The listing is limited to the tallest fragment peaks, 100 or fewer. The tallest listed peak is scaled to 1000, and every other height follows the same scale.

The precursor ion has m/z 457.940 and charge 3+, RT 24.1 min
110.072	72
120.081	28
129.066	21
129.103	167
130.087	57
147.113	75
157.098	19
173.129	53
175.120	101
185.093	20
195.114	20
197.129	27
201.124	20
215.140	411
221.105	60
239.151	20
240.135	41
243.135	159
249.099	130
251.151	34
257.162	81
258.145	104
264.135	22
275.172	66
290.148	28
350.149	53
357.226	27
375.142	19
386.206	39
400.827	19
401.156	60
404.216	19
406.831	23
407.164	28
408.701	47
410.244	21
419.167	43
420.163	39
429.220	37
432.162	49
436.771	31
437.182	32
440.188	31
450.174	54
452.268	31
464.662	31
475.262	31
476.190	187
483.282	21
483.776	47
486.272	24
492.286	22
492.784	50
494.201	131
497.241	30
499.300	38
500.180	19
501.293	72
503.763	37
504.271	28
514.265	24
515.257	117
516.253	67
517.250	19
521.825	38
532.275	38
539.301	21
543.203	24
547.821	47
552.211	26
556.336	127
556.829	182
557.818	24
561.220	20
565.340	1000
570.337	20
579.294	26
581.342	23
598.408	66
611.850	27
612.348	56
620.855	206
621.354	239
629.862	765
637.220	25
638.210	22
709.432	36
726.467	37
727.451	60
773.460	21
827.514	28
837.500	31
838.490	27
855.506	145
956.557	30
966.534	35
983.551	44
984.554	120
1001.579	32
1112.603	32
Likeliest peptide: LESIRLKQEQK
Reliability: very high, 99%
PTMs: none
Theoretical neutral mass: 1370.7882 Da
Explained intensity: 55%
Protein: Voltage-dependent L-type calcium channel subunit beta-3 (CACNB3, P54284)
Position in protein: 124-134
Protein's organism: Homo sapiens
Observed mass: 1370.798 Da
Residues the ladder does not order: I4-R5, L6-K7
Peaks accounted for: {"y_1-H2O": 129.103, "y_1-NH3": 130.087, "y_1": 147.113, "int. SI-CO": 173.129, "int. SI": 201.124, "a_2": 215.140, "b_2": 243.135, "y_2-H2O": 257.162, "y_2-NH3": 258.145, "y_2": 275.172, "int. SIR": 357.226, "y_3-H2O": 386.206, "y_3": 404.216, "p-NH3+++": 452.268, "int. ESIR": 486.272, "y_4-H2O": 514.265, "y_8++": 521.825, "y_4": 532.275, "y_9-H2O++": 556.336, "y_9-NH3++": 556.829, "y_9++": 565.340, "b_5-H2O": 581.342, "y_10-H2O++": 620.855, "y_10-NH3++": 621.354, "y_10++": 629.862, "y_6": 773.460}

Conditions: Species: Homo sapiens. For digestion, trypsin was used. Method used for fragmentation: HCD.